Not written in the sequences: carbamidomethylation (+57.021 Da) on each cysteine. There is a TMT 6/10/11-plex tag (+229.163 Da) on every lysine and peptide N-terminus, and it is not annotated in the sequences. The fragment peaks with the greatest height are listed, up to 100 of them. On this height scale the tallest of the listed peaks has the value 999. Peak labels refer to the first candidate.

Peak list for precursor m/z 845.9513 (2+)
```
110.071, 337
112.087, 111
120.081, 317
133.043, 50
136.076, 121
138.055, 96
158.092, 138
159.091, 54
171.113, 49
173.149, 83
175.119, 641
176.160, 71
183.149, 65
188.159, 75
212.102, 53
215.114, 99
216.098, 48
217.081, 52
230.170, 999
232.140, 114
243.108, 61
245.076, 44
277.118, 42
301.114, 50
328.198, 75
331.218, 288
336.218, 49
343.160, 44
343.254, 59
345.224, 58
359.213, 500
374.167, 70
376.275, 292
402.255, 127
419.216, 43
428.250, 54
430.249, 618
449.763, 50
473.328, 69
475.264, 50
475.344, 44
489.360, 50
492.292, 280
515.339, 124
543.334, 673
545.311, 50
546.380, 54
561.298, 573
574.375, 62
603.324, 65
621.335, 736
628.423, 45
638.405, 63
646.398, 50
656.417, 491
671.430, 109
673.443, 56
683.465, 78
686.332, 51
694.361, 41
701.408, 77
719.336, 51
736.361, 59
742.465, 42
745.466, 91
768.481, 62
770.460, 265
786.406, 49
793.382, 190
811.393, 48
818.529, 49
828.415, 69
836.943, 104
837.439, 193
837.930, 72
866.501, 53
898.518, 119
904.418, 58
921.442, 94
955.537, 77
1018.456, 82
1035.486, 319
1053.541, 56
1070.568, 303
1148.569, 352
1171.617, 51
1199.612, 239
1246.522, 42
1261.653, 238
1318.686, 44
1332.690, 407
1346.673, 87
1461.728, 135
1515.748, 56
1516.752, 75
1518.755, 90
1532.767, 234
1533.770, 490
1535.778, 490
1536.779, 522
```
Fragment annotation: 112.087 -> imm R-NH3, 120.081 -> imm F, 158.092 -> y1-NH3, 171.113 -> internal LG, 175.119 -> y1, 215.114 -> y2-NH3, 217.081 -> internal DE-CO, 230.170 -> intact tag, 232.140 -> y2, 243.108 -> internal NQ, 245.076 -> internal DE, 277.118 -> internal EF, 301.114 -> internal QGD, 328.198 -> y3-NH3, 331.218 -> a1, 345.224 -> y3, 359.213 -> b1, 402.255 -> a2, 430.249 -> b2, 475.264 -> y4-NH3, 492.292 -> y4, 515.339 -> a3, 543.334 -> b3, 603.324 -> y5-H2O, 621.335 -> y5, 628.423 -> a4, 638.405 -> b4-H2O, 656.417 -> b4, 719.336 -> y6-NH3, 736.361 -> y6, 742.465 -> a5, 770.460 -> b5, 793.382 -> y7, 836.943 -> precursor-H2O++, 837.439 -> precursor-NH3++, 898.518 -> b6, 904.418 -> y8-NH3, 921.442 -> y8, 955.537 -> b7, 1018.456 -> y9-NH3, 1035.486 -> y9, 1053.541 -> b8-NH3, 1070.568 -> b8, 1148.569 -> y10, 1171.617 -> a9, 1199.612 -> b9, 1261.653 -> y11, 1318.686 -> a10, 1332.690 -> y12, 1346.673 -> b10
Sequence: EALLNQGDEFLGR
Probability: 99%
Other contenders: none in contention
Chemical formula: C71[13C]4H120N19[15N]O24
Calculated mass: 1689.8889 Da
Explained intensity: 64%
Bond coverage: 12 of 12
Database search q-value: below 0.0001
Protein: Cytochrome P450 2C44 (Cyp2c23, E9Q5K4)
Position in protein: 89-101
Species: Mus musculus
Observed mass: 1689.888 Da

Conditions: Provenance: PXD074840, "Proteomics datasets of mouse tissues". Origin (species): Mus musculus. Sample conditions: strain: C57BL/6N; sex: male and female mixed in TMT set. The protease here was trypsin. Precursors were fragmented using HCD; instrument: Orbitrap Exploris 240.